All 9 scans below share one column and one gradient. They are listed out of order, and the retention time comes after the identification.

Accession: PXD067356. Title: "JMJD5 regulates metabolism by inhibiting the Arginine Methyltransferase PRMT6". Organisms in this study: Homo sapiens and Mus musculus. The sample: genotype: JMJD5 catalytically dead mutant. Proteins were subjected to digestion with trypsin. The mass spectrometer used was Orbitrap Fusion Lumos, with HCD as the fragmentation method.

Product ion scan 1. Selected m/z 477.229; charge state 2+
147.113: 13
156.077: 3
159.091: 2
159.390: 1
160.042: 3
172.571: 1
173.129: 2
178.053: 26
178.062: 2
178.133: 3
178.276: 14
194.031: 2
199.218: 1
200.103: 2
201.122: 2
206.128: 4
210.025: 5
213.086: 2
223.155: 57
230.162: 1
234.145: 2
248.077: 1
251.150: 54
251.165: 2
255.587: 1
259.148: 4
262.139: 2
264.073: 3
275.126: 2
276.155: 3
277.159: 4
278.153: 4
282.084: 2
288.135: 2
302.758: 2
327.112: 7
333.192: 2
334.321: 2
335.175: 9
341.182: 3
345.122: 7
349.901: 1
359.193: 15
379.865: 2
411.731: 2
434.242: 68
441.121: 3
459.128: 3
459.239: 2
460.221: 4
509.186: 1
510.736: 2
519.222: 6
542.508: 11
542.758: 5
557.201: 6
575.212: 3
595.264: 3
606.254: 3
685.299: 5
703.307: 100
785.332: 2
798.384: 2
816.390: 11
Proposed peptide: HLPSC(cam)PDK
Match confidence: 99%
Fragment matches:
mz,ion
147.11,y1
213.09,PD internal
223.16,a2
251.15,b2
262.14,y2
327.11,PSC(cam)-18 internal
341.18,y3-18
345.12,PSC(cam) internal
359.19,y3
519.22,y4
557.20,PSC(cam)PD internal
595.26,b5
606.25,y5
685.30,y6-18
703.31,y6
798.38,y7-18
816.39,y7
Elution time: 14.5 minutes

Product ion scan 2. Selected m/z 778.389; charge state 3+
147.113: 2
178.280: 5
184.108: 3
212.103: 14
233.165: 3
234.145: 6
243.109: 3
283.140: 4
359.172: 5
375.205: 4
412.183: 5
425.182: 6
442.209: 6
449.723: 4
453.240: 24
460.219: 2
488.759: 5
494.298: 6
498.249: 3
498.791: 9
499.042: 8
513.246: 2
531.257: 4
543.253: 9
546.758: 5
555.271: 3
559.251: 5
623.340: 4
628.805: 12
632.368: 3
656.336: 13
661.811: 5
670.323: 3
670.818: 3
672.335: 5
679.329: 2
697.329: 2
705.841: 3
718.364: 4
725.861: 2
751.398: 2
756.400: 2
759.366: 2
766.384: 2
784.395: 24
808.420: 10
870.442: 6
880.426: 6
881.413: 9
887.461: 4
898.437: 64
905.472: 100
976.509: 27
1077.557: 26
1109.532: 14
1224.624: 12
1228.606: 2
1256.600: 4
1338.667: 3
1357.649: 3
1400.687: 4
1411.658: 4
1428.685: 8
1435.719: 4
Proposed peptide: ERQEIQNPNFTAPGQEFLSK
Match confidence: 99%
Fragment matches:
mz,ion
147.11,y1
184.11,NP-28 internal
212.10,NP internal
234.15,y2
243.11,QN internal
283.14,PGQ internal
359.17,PNF internal
412.18,PGQE internal
449.72,b7(2+)
453.24,y8(2+)
460.22,PNFT internal
488.76,y9(2+)
494.30,y4
498.25,b8(2+)
531.26,PNFTA internal
543.25,b4
546.76,b9-17(2+)
555.27,b9(2+)
559.25,PGQEF internal
623.34,y5
628.81,b10(2+)
656.34,b5
670.32,b11-18(2+)
670.82,b11-17(2+)
672.34,PGQEFL internal
679.33,b11(2+)
705.84,b12-18(2+)
718.36,y13(2+)
751.40,y6
756.40,a6
766.38,b6-18
784.40,b6
808.42,y7
870.44,a7
880.43,b7-18
881.41,b7-17
887.46,y8-18
898.44,b7
905.47,y8
976.51,y9
1077.56,y10
1109.53,b9
1224.62,y11
1228.61,a10
1256.60,b10
1338.67,y12
1357.65,b11
1400.69,a12
1411.66,b12-17
1428.69,b12
1435.72,y13
Elution time: 36.8 minutes

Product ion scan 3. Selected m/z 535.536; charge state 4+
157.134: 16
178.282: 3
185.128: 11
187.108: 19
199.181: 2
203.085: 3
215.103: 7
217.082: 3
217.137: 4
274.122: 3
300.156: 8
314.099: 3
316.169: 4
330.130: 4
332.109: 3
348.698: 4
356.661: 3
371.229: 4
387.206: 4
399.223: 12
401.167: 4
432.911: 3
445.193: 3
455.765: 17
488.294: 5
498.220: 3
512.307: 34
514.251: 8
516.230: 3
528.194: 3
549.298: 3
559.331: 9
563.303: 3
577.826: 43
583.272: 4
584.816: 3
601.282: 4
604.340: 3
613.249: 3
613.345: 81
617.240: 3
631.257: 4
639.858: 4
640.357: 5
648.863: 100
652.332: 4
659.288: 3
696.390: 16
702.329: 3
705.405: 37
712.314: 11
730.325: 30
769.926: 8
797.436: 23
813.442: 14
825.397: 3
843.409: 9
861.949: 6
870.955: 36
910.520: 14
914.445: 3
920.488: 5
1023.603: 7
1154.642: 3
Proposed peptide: LADVDSELAAMLLTHARQGK
Match confidence: 99%
Fragment matches:
mz,ion
157.13,a2
185.13,b2
187.11,y2-17
203.09,AM internal
215.10,DV internal
217.08,SE internal
274.12,AAM internal
300.16,b3
314.10,DSE-18 internal
316.17,AML internal
330.13,DVD internal
332.11,DSE internal
348.70,y6(2+)
371.23,a4
387.21,LAAM internal
399.22,b4
401.17,ADVD internal
432.91,y12(3+)
445.19,DSEL internal
455.77,y8(2+)
488.29,y4
512.31,y9(2+)
514.25,b5
559.33,y5
577.83,y10(2+)
583.27,b6-18
601.28,b6
604.34,y11-18(2+)
613.35,y11(2+)
639.86,y12-18(2+)
640.36,y12-18(2+) M+1
648.86,y12(2+)
652.33,y18(3+)
696.39,y6
702.33,a7
705.41,y13(2+)
712.31,b7-18
730.33,b7
769.93,y14(2+)
797.44,y7
813.44,y15(2+)
825.40,b8-18
843.41,b8
861.95,y16-18(2+)
870.96,y16(2+)
910.52,y8
914.45,b9
920.49,y17(2+)
1023.60,y9
1154.64,y10
Elution time: 46.2 minutes

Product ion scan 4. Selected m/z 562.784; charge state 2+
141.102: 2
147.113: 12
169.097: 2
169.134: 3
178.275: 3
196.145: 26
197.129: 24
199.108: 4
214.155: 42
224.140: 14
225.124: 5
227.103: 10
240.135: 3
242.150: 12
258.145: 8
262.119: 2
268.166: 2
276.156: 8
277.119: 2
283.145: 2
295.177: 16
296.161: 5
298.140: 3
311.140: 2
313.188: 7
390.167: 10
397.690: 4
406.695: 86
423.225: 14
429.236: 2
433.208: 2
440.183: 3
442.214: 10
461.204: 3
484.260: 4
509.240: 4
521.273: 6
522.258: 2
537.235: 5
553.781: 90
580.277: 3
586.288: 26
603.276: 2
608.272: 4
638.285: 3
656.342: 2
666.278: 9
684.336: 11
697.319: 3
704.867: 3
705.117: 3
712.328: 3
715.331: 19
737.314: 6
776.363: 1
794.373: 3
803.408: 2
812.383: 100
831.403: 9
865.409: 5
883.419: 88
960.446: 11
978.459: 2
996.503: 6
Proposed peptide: QIAPEYFEK
Match confidence: 99%
Fragment matches:
mz,ion
141.10,AP-28 internal
147.11,y1
169.10,AP internal
199.11,PE-28 internal
214.16,a2
224.14,b2-18
225.12,b2-17
227.10,PE internal
242.15,b2
258.15,y2-18
276.16,y2
277.12,FE internal
283.15,YF-28 internal
295.18,b3-18
296.16,b3-17
298.14,APE internal
311.14,YF internal
313.19,b3
390.17,PEY internal
397.69,y6-18(2+)
406.70,y6(2+)
423.23,y3
433.21,y7-18(2+)
440.18,EYF internal
442.21,y7(2+)
461.20,APEY internal
521.27,b5-18
522.26,b5-17
537.24,PEYF internal
553.78,precursor-18(2+)
586.29,y4
666.28,PEYFE internal
684.34,b6-18
697.32,y5-18
715.33,y5
794.37,y6-18
812.38,y6
831.40,b7-18
865.41,y7-18
883.42,y7
960.45,b8-18
978.46,b8
996.50,y8
Elution time: 30.7 minutes

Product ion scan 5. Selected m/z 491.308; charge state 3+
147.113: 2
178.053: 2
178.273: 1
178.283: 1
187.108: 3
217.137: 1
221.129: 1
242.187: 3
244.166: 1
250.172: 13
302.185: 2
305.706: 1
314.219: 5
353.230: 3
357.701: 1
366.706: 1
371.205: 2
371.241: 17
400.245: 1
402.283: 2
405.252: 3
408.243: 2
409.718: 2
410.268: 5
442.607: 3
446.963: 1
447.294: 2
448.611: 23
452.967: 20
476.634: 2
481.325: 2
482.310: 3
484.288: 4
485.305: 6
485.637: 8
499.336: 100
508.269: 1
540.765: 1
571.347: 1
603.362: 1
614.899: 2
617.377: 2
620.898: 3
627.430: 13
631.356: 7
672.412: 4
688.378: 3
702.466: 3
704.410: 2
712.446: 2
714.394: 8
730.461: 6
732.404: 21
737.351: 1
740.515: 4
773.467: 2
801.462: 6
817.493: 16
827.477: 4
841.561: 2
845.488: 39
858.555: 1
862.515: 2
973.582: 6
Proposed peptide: DVRIFTLKPVRK
Match confidence: 99%
Fragment matches:
mz,ion
147.11,y1
187.11,a2
242.19,LK internal
250.17,y4(2+)
305.71,y5-17(2+)
314.22,y5(2+)
353.23,PVR internal
357.70,b6-18(2+)
366.71,b6(2+)
371.21,b3
402.28,y3
452.97,y11(3+)
481.33,y4-18
482.31,y4-17
484.29,b4
485.31,precursor-18(3+)
485.64,precursor-17(3+)
499.34,y4
603.36,a5
620.90,y10-17(2+)
627.43,y5
631.36,b5
704.41,a6
714.39,b6-18
732.40,b6
740.52,y6
817.49,a7
827.48,b7-18
841.56,y7
845.49,b7
973.58,b8
Elution time: 30.6 minutes

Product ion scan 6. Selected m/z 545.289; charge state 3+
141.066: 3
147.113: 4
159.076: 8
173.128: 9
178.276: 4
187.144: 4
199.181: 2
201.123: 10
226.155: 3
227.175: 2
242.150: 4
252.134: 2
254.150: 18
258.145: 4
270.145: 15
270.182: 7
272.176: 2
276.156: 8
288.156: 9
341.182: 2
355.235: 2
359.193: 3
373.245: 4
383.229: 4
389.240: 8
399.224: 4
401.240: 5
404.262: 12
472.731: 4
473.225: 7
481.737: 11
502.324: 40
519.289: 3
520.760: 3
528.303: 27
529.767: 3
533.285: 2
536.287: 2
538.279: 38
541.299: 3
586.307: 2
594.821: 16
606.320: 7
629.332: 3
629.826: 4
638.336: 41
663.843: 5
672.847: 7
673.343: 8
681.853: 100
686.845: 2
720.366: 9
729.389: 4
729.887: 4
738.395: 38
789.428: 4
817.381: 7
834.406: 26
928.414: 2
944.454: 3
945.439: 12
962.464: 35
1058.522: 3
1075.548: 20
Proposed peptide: GTLSSIIQNNSDTRK
Match confidence: 99%
Fragment matches:
mz,ion
141.07,b2-18
147.11,y1
159.08,b2
173.13,LS-28 internal
199.18,II-28 internal
201.12,LS internal
227.18,II internal
242.15,IQ internal
254.15,b3-18
270.15,LSS-18 internal
288.16,LSS internal
341.18,b4-18
355.24,IIQ internal
359.19,b4
401.24,LSSI internal
404.26,y3
472.73,y8-18(2+)
473.23,y8-17(2+)
481.74,y8(2+)
519.29,y4
529.77,y9-17(2+)
538.28,y9(2+)
541.30,b6-18
586.31,y10-17(2+)
594.82,y10(2+)
606.32,y5
629.33,y11-18(2+)
629.83,y11-17(2+)
638.34,y11(2+)
672.85,y12-18(2+)
673.34,y12-17(2+)
681.85,y12(2+)
720.37,y6
729.39,y13-18(2+)
729.89,y13-17(2+)
738.40,y13(2+)
817.38,y7-17
834.41,y7
944.45,y8-18
945.44,y8-17
962.46,y8
1058.52,y9-17
1075.55,y9
Elution time: 28.9 minutes

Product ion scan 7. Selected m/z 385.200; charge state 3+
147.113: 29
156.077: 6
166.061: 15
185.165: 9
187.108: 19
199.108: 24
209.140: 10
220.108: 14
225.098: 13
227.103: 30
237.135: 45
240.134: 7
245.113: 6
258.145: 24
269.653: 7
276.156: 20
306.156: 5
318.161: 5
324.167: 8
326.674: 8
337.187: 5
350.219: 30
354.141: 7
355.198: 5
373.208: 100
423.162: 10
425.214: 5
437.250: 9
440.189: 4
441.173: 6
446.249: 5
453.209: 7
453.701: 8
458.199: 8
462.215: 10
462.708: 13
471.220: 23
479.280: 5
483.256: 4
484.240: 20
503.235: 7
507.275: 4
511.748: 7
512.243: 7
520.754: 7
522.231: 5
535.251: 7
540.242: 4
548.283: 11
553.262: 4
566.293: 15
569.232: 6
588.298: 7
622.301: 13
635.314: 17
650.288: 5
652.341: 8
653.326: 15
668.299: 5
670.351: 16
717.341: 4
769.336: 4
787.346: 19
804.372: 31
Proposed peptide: IVHSESQPEK
Match confidence: 99%
Fragment matches:
mz,ion
147.11,y1
185.17,a2
187.11,y3(2+)
199.11,PE-28 internal
209.14,VH-28 internal
225.10,HS internal
227.10,PE internal
237.14,VH internal
258.15,y2-18
276.16,y2
306.16,VHS-18 internal
318.16,b6-18(2+)
324.17,VHS internal
350.22,b3
354.14,HSE internal
355.20,y3-18
373.21,y3
437.25,b4
441.17,HSES internal
453.21,VHSE internal
462.22,y8-18(2+)
462.71,y8-17(2+)
471.22,y8(2+)
483.26,y4-18
484.24,y4-17
511.75,y9-18(2+)
512.24,y9-17(2+)
520.75,y9(2+)
548.28,b5-18
566.29,b5
588.30,y5
635.31,b6-18
653.33,b6
717.34,y6
787.35,y7-17
804.37,y7
Elution time: 7.2 minutes

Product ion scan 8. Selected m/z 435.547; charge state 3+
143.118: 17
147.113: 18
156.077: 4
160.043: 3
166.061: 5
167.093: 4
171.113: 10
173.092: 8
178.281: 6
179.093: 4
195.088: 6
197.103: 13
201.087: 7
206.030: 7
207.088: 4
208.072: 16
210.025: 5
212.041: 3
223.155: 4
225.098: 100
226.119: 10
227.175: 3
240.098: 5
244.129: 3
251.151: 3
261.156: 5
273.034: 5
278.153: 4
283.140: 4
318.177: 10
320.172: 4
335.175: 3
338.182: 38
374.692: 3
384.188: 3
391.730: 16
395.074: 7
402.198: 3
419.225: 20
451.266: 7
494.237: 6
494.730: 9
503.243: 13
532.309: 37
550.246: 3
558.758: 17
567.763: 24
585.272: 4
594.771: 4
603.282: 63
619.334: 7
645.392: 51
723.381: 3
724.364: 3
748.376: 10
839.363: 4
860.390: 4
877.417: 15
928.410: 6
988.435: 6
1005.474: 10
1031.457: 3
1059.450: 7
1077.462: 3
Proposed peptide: VAEQEERQGMK
Match confidence: 99%
Fragment matches:
mz,ion
143.12,a2
147.11,y1
171.11,b2
278.15,y2
335.18,y3
374.69,y6(2+)
494.24,y8-18(2+)
494.73,y8-17(2+)
503.24,y8(2+)
558.76,y9-18(2+)
567.76,y9(2+)
594.77,y10-17(2+)
603.28,y10(2+)
619.33,y5
748.38,y6
860.39,y7-17
877.42,y7
1005.47,y8
Likely co-fragmented peptide: SHIITGNK/2 at m/z 435.25, with b2 225.10, y2 261.16, y3 318.18, b3 338.18, y4 419.23, b4 451.27, y5 532.31, y6 645.39, b7 723.38
Elution time: 9.1 minutes

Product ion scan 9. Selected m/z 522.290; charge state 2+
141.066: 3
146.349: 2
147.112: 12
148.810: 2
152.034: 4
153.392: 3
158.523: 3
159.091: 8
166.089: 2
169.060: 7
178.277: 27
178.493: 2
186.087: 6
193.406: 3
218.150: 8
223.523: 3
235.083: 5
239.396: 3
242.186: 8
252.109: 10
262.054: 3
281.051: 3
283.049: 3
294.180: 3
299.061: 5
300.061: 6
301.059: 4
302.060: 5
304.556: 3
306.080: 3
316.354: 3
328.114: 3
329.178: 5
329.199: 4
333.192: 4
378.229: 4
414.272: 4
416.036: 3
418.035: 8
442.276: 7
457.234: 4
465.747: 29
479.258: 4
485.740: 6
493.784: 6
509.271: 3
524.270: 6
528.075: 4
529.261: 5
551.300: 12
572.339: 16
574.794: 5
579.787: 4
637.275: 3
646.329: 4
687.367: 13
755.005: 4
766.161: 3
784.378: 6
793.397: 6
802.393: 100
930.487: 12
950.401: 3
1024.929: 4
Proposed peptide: IKDDTGPVAK
Match confidence: 99%
Fragment matches:
mz,ion
147.11,y1
218.15,y2
242.19,b2
414.27,y4
457.23,y9-17(2+)
465.75,y9(2+)
572.34,y6
687.37,y7
784.38,y8-18
802.39,y8
930.49,y9
Elution time: 13.1 minutes